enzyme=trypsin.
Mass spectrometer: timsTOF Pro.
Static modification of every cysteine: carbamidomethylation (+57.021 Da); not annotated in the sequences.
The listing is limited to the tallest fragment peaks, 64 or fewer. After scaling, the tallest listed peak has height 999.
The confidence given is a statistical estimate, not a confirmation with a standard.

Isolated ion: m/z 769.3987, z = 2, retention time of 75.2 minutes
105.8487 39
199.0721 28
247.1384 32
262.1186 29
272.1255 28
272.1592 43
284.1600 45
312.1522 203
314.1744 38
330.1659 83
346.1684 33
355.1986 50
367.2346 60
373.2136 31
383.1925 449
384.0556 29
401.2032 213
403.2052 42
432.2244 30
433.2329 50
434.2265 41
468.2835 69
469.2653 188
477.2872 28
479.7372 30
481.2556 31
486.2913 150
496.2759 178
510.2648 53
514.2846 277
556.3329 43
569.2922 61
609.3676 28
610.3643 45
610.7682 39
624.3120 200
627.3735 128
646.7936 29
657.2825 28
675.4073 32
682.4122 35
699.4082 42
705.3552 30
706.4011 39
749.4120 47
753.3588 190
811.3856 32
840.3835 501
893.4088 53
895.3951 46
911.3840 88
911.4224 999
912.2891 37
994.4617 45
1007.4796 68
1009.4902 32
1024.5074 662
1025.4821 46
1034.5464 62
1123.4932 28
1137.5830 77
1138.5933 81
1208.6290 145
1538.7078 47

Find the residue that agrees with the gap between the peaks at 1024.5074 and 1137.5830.
It works out to 113.0756, which fits leucine or isoleucine (L/I) (residue mass 113.0841).

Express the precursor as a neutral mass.
1536.783 Da, where the mass equals 2 times (m/z − 1.00728).

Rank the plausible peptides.
ESIALIASENFTSR
Est. probability: 99%
Other contenders: none

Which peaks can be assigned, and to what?
199.0721 b2-H2O; 262.1186 internal NF; 272.1592 internal SIA; 312.1522 b3-H2O; 330.1659 b3; 346.1684 y3-NH3; 383.1925 b4-H2O; 401.2032 b4; 486.2913 a5; 496.2759 b5-H2O; 510.2648 y4; 514.2846 b5; 569.2922 y10^2; 609.3676 b6-H2O; 624.3120 y5; 627.3735 b6; 753.3588 y6; 840.3835 y7; 893.4088 y8-H2O; 911.4224 y8; 1007.4796 y9-NH3; 1024.5074 y9; 1137.5830 y10; 1138.5933 y10 13C; 1208.6290 y11

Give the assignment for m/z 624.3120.
mz=624.3120; ion=y5; description=the last 5 residues (NFTSR), charge 1+

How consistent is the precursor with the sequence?
Since the calculated m/z is 769.3965, the error works out to +2.9 ppm.

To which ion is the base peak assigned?
That's y8 at m/z 911.4224, in other words the last 8 residues (ASENFTSR), charge 1+.

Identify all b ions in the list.
b3, b4, b5 and b6.